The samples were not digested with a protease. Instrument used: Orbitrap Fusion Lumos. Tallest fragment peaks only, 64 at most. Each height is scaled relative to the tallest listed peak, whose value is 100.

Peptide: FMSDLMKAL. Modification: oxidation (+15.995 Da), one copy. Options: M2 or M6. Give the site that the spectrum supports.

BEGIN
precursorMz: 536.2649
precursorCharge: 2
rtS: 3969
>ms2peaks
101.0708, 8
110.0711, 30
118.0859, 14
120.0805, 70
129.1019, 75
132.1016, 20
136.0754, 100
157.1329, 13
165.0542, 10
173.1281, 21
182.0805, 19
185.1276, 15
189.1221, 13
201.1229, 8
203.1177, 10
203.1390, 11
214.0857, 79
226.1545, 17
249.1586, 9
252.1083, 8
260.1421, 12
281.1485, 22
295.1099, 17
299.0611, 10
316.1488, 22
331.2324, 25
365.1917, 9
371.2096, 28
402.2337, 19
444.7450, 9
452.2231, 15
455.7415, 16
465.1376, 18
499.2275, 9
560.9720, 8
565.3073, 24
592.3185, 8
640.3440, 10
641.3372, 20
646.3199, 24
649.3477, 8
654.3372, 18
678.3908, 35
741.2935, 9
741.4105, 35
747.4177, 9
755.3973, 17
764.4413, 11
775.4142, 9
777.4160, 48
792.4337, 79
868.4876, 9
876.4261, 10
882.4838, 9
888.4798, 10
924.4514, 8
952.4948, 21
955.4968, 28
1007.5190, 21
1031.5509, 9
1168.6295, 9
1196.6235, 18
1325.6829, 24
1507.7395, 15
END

For b2 at 295.1099 and y7 at 777.4160, M2 gives a match and placement on M6 gives none. Site: M2. Peptide: FM(+15.99)SDLMKAL.

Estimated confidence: firm, 99%
Peak annotations:
132.1016,y1
203.1390,y2
331.2324,y3
777.4160,y7
924.4514,y8
295.1099,b2
741.2935,b6
185.1276,y2-H2O
876.4261,b8-CH4SO
120.0805,immonium F